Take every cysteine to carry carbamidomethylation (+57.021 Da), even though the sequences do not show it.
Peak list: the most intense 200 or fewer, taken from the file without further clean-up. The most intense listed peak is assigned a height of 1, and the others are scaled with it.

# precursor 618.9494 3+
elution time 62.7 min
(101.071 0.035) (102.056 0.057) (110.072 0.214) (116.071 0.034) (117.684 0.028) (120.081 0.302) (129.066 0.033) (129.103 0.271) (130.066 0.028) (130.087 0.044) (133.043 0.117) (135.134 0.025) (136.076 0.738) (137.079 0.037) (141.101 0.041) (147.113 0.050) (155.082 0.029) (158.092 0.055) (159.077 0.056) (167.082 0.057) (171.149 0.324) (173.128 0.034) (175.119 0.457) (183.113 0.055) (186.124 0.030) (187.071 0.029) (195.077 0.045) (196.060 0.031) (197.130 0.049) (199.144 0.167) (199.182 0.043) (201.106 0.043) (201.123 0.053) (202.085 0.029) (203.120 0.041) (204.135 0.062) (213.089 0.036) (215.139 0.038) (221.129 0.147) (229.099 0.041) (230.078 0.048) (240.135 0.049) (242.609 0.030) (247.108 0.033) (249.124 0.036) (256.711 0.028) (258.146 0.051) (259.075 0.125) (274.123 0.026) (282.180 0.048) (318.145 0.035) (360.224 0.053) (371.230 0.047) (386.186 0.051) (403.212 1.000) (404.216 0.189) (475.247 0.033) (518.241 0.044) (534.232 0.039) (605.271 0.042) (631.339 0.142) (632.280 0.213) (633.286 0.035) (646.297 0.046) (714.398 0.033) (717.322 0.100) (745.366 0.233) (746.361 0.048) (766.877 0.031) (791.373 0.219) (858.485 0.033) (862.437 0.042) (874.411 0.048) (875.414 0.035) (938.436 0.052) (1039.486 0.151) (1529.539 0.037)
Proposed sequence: KEICN(+0.98)AYTELNDPMR
Assignment confidence: 99%
Other contenders: nothing close
Modified residues: deamidation on N5 | Monoisotopic mass: 1853.8288 Da | Explained intensity: 51% | Bond coverage: 9 of 14 | From protein: Lysine--tRNA ligase (KARS1, Q15046) | Precursor neutral mass: 1853.826 Da | Residues the ladder does not order: K1-E2, C4-A6, Y7-T8, P13-M14
Annotated peaks: {"102.056": "immonium E", "133.043": "immonium C(cam)", "136.076": "immonium Y", "137.079": "immonium Y 13C", "158.092": "y1-NH3", "159.077": "int. N(+0.98)A-CO", "175.119": "y1", "187.071": "int. N(+0.98)A", "201.106": "int. PM-CO", "202.085": "int. ND-CO", "213.089": "int. DP", "229.099": "int. PM", "230.078": "int. ND", "240.135": "b2-H2O", "258.146": "b2", "274.123": "int. IC", "371.230": "b3", "386.186": "y3-NH3", "403.212": "y3", "404.216": "y3 13C", "518.241": "y4", "632.280": "y5", "633.286": "y5 13C", "717.322": "b6", "745.366": "y6", "874.411": "y7", "875.414": "y7 13C"}

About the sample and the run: The biological source of the sample is Homo sapiens. Conditions of this sample: strain: primary human umbilical vein endothelial cells (HUVEC); material: cells; extract: nuclear protein fraction; treatment: untreated control; method: Q Exactive, data-dependent label-free. Proteins were digested with trypsin. Peptide fragmentation: HCD.